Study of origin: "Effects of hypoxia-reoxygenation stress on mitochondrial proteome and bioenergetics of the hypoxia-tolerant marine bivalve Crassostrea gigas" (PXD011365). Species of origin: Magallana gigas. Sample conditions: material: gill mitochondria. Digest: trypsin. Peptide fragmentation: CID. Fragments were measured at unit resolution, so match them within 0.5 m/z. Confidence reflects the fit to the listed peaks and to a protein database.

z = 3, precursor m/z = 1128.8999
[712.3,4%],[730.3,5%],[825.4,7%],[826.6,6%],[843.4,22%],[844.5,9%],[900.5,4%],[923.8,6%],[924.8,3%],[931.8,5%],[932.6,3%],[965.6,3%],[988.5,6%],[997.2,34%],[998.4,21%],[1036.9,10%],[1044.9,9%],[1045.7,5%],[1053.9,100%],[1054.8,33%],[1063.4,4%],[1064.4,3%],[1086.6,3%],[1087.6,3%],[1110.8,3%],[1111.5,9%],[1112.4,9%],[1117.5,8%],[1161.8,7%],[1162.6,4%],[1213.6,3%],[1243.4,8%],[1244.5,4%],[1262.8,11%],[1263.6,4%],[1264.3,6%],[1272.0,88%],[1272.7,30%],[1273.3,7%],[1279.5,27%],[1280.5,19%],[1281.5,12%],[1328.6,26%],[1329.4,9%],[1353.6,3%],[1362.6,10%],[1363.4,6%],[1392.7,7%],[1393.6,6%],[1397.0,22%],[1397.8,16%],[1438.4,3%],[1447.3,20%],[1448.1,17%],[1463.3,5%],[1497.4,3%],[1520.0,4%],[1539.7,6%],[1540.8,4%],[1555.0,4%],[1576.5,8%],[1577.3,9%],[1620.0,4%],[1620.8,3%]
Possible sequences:
* YNDVTHIGYTDLPSRLPTQSSTLYSNNISK 99%
Modified residues: none | Calculated monoisotopic mass: 3383.6634 Da | Mass error: +4.3 ppm | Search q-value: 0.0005 | Protein's organism: Magallana gigas
Interpreted peaks:
[712.3,4%] [b6-H2O],[730.3,5%] [b6],[825.4,7%] [unassigned],[826.6,6%] [unassigned],[843.4,22%] [b7],[844.5,9%] [b7 M+1],[900.5,4%] [b8],[923.8,6%] [unassigned],[924.8,3%] [unassigned],[931.8,5%] [unassigned],[932.6,3%] [unassigned],[965.6,3%] [unassigned],[988.5,6%] [unassigned],[997.2,34%] [y18++],[998.4,21%] [unassigned],[1036.9,10%] [y28+++],[1044.9,9%] [unassigned],[1045.7,5%] [unassigned],[1053.9,100%] [y19++],[1054.8,33%] [unassigned],[1063.4,4%] [b9],[1064.4,3%] [b9 M+1],[1086.6,3%] [b19++],[1087.6,3%] [unassigned],[1110.8,3%] [unassigned],[1111.5,9%] [y20++],[1112.4,9%] [unassigned],[1117.5,8%] [unassigned],[1161.8,7%] [y21++],[1162.6,4%] [unassigned],[1213.6,3%] [y11],[1243.4,8%] [unassigned],[1244.5,4%] [unassigned],[1262.8,11%] [y23-H2O++],[1263.6,4%] [unassigned],[1264.3,6%] [unassigned],[1272.0,88%] [y23++],[1272.7,30%] [unassigned],[1273.3,7%] [unassigned],[1279.5,27%] [b11],[1280.5,19%] [unassigned],[1281.5,12%] [unassigned],[1328.6,26%] [y24++],[1329.4,9%] [unassigned],[1353.6,3%] [unassigned],[1362.6,10%] [b24++],[1363.4,6%] [unassigned],[1392.7,7%] [b12],[1393.6,6%] [b12 M+1],[1397.0,22%] [y25++ or b25-H2O++],[1397.8,16%] [unassigned],[1438.4,3%] [unassigned],[1447.3,20%] [y26++],[1448.1,17%] [unassigned],[1463.3,5%] [unassigned],[1497.4,3%] [unassigned],[1520.0,4%] [unassigned],[1539.7,6%] [y14],[1540.8,4%] [y14 M+1],[1555.0,4%] [unassigned],[1576.5,8%] [unassigned],[1577.3,9%] [unassigned],[1620.0,4%] [b29++],[1620.8,3%] [unassigned]